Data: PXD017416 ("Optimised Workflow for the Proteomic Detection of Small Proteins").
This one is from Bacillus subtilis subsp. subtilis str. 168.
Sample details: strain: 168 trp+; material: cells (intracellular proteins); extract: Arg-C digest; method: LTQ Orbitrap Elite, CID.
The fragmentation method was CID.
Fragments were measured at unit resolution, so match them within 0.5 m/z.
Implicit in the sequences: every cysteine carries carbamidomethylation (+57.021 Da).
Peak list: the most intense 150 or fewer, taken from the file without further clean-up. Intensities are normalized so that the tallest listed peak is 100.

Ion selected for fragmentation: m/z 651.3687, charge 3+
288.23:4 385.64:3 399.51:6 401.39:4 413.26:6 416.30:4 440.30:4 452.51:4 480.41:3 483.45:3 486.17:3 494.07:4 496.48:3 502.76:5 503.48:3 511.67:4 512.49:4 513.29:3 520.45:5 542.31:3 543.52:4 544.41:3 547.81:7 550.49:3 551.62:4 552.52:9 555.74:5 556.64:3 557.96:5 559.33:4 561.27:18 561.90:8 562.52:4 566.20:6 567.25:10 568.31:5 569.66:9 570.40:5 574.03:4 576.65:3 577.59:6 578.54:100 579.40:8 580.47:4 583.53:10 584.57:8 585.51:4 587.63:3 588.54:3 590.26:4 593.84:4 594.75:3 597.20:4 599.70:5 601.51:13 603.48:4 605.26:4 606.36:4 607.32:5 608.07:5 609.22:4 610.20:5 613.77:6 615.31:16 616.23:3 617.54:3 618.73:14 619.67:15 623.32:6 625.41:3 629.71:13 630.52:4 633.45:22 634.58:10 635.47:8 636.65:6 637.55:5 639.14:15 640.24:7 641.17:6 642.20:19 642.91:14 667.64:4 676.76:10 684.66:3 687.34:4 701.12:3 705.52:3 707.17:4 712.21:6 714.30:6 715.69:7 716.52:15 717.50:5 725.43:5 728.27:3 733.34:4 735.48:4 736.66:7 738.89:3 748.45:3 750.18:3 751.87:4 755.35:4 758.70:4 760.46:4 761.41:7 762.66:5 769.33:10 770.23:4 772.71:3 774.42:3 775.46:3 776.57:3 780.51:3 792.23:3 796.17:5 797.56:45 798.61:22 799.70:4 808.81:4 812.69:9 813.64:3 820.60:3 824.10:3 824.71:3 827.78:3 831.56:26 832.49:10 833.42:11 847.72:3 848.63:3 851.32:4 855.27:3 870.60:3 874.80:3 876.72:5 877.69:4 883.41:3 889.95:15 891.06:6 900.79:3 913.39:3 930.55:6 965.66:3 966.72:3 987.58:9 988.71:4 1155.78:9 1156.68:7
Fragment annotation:
| m/z | ion |
|---|---|
| 578.54 | y11(2+) |
| 797.56 | b7 |
| 831.56 | y7 |
| 798.61 | b7 iso1 |
| 716.52 | y6 |
| 889.95 | b17(2+) |
| 601.51 | y5 |
| 833.42 | b16(2+) |
| 769.33 | b15(2+) |
| 832.49 | y7 iso1 |
| 583.53 | b5 |
| 676.76 | b13(2+) or y13-18(2+) |
| 552.52 | b11-18(2+) |
| 1155.78 | y11 |
| 987.58 | y9 |
| 1156.68 | y11 iso1 |
| 930.55 | y8 |
| 717.50 | y6 iso1 |
| 988.71 | y9 iso1 |
| 684.66 | b6 |
Peptide call: KKINVTIPAGVDDGQQLR (0.99)
Elemental formula: C84H146N26O27 | Intensity explained: 33% | Backbone bonds with an ion: 11 of 17 | Protein's organism: Bacillus subtilis | Order not fixed by the main ion series: K1-V5, P8-A9, G14-Q15